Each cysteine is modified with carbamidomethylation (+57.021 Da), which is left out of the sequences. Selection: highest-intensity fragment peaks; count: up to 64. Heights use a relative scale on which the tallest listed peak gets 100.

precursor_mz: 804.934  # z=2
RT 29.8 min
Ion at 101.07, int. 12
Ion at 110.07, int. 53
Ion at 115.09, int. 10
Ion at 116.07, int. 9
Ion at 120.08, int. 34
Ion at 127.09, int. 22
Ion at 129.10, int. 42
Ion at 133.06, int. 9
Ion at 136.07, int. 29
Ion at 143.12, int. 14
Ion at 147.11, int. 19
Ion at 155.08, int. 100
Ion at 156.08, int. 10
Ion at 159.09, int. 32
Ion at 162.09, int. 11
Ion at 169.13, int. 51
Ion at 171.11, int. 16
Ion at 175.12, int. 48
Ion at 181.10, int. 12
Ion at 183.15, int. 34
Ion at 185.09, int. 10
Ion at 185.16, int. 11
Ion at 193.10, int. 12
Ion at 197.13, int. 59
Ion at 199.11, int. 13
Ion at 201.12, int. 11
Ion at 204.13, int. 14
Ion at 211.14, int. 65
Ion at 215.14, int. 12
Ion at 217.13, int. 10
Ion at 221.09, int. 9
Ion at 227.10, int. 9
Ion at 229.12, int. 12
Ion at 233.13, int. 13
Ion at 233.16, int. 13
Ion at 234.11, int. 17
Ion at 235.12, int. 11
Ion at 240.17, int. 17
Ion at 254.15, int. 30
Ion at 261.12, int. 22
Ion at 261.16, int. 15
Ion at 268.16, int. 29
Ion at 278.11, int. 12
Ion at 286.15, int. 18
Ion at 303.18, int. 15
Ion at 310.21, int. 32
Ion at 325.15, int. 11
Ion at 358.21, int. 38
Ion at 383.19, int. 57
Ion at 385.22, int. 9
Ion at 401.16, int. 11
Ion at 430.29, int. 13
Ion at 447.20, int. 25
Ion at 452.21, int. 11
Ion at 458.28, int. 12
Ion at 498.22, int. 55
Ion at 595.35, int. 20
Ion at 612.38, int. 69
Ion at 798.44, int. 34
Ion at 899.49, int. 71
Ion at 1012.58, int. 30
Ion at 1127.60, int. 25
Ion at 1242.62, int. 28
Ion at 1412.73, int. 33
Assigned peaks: 175.12 (y1 +R), 303.18 (y2 +Q), 612.38 (y5 +PLV), 798.44 (y7 +GE), 899.49 (y8 +T), 1012.58 (y9 +I), 1127.60 (y10 +D), 1242.62 (y11 +D), 1412.73 (y13 +GL), 197.13 (b2 +VP), 254.15 (b3 +G), 286.15 (y2-NH3), 385.22 (y3-NH3), 595.35 (y5-NH3), 169.13 (a2), 268.16 (internal PGL), 310.21 (internal PLV), 383.19 (internal PGLD), 401.16 (internal GLDD), 498.22 (internal PGLDD), 101.07 (immonium Q)
Candidate: VPGLDDITGEPLVQR (very high)
Calculated monoisotopic mass: 1607.8519 Da
Intensity explained: 46%
Cleavages seen: 10 of 14
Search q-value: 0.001
Residues whose order the peaks leave open: V1-P2, G9-E10, P11-V13

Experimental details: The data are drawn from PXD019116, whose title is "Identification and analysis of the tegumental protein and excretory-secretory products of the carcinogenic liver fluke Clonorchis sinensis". Organisms in this study: Rattus norvegicus and Clonorchis sinensis. The protease here was trypsin. The peptides were measured on LTQ Orbitrap Elite.